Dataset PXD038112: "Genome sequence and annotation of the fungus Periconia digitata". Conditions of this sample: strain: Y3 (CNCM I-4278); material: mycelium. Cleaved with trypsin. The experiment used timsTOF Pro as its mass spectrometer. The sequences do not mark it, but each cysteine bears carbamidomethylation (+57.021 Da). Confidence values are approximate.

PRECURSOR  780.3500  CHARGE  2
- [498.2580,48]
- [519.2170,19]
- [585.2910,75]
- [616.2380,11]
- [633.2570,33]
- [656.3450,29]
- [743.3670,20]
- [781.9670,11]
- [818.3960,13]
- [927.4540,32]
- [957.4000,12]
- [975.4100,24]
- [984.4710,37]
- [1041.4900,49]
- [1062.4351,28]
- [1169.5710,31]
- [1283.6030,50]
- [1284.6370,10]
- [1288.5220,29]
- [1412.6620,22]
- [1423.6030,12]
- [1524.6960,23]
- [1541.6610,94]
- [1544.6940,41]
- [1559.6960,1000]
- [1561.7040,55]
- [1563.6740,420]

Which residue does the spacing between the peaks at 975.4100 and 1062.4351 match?
The peaks are 87.0251 apart, matching serine (S) with residue mass 87.0320.

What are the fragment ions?
y4 (498.2580); y5 +S (585.2910); y6 +A (656.3450); y7 +S (743.3670); y9 +PS (927.4540); y10 +G (984.4710); y11 +G (1041.4900); y12 +Q (1169.5710); y13 +N (1283.6030); y14 +E (1412.6620); b4 (519.2170); b6 +GG (633.2570); b10 (975.4100); b11 +S (1062.4351); b13 +PE (1288.5220); b6-NH3 (616.2380); b10-H2O (957.4000); parent (1559.6960)

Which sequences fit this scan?
  FENQGGPSSASPEPR [99%]

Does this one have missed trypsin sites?
No.

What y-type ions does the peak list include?
y4, y5, y6, y7, y9, y10, y11, y12, y13 and y14.

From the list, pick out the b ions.
b4, b6, b10, b11 and b13.

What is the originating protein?
Mucin-7 (PDIGIT_LOCUS8812, A0A9W4UIQ4), residues 16 to 30.